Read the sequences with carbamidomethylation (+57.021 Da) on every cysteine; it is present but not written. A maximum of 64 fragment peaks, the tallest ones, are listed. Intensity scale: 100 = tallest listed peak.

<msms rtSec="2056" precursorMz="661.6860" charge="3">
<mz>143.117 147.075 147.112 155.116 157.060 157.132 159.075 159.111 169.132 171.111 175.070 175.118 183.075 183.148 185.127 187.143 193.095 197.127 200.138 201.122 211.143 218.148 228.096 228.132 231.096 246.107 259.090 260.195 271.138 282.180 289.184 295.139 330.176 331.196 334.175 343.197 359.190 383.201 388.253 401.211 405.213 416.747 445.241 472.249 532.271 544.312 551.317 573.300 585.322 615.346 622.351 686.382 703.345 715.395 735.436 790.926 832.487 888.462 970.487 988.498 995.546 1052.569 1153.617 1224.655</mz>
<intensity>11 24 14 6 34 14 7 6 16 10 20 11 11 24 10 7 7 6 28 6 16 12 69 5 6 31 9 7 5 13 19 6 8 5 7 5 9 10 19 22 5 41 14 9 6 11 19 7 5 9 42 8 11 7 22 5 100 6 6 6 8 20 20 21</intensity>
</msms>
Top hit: SSALASK(+114.03)ATGYPLAYVAAK, probability 90%
Molecular formula: C90H143N21O29
Taxon: Homo sapiens
Precursor neutral mass: 1982.036 Da
Fragment matches: 832.487 y8 | 228.096 b3-H2O | 622.351 y6 | 416.747 y8^2 | 157.060 b2-H2O | 246.107 b3 | 200.138 y2-H2O | 183.148 PL-CO internal | 147.075 a2 | 735.436 y7 | 1224.655 y12 | 1052.569 y10 | 175.070 b2 | 1153.617 y11 | 289.184 y3 | 551.317 y5 | 388.253 y4 | 211.143 PL internal | 147.112 y1 | 157.132 AL-CO internal | 445.241 YPLA internal | 282.180 PLA internal | 218.148 y2 | 544.312 PLAYV internal | 143.117 VA-CO internal | 171.111 VA internal | 185.127 AL internal | 359.190 b4 | 615.346 PLAYVA internal | 995.546 y9 | 334.175 AYV internal | 159.075 SA internal | 201.122 y2-NH3 | 331.196 a4 | 405.213 AYVA internal | 343.197 SALA internal

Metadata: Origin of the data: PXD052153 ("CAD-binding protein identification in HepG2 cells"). Species sampled: Homo sapiens. Sample conditions: strain: HepG2; material: cell lysate; genotype: stable expression of FLAG-tagged CAD; treatment: pull-down with bait FLAG-CAD; extract: anti-FLAG M2 affinity purification, on-bead tryptic digest. The digest was prepared with trypsin. The instrument in this experiment was Q Exactive; ions were fragmented by HCD.